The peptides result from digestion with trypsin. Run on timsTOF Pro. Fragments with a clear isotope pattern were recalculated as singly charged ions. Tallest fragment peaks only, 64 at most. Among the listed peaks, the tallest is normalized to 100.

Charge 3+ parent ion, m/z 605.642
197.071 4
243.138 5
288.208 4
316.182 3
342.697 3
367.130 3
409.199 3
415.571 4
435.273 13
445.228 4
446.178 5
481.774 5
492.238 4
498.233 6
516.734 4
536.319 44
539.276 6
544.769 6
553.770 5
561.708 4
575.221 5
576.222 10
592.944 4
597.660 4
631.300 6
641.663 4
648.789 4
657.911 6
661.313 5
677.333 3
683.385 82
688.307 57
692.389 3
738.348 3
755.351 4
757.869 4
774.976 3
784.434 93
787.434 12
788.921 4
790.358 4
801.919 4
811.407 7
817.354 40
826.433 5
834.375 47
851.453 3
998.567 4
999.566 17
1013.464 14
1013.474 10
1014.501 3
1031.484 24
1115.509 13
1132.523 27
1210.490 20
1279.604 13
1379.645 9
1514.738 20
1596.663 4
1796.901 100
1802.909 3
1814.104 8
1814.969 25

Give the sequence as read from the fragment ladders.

Precursor m/z 605.642 at 3+ works out to 1813.904 Da neutral mass.

Take water plus a proton (19.018) as the start and read the y series from the C-terminus:
y2 288.208: +269.190 = a gap consistent with L/I + R
y3 435.273: +147.065 = F
y4 536.319: +101.046 = T
y5 683.385: +147.066 = F
y6 784.434: +101.049 = T
y? 998.567: +214.133 = a gap consistent with L/I + T
Mass difference, last y ion to MH+: 816.34 = a stretch of undetermined residues

b series, read from the N-terminus, starting from a proton (1.007):
b? 446.178: +445.171 = a stretch of undetermined residues
b? 575.221: +129.043 = E
b? 688.307: +113.086 = L/I
b? 817.354: +129.047 = E
b? 1031.484: +214.130 = a gap consistent with L/I + T
b? 1132.523: +101.039 = T
b? 1279.604: +147.081 = F

What the steps support is <445.171>ELE<214.130>TFTF<269.190>; they leave the rest open. I and L are not distinguished.

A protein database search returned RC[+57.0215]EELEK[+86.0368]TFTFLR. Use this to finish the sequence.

Gap 445.171 -> RC[+57.0215]E (445.174)
Gap 214.130 -> K[+86.0368] (214.132)
Gap 269.190 -> LR (269.185)
Peptide mass: 1813.903 Da (calculated).

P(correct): 0.90
Peak identities: 288.208 [y2], 435.273 [y3], 536.319 [y4], 683.385 [y5], 784.434 [y6], 998.567 [y7], 446.178 [b3], 575.221 [b4], 688.307 [b5], 817.354 [b6], 1031.484 [b7], 1132.523 [b8], 1279.604 [b9], 1013.474 [b7-H2O], 1115.509 [b8-NH3], 631.300 [b9-H2O(2+)], 755.351 [b11-H2O(2+)], 445.228 [internal-EK[+86.0368]T]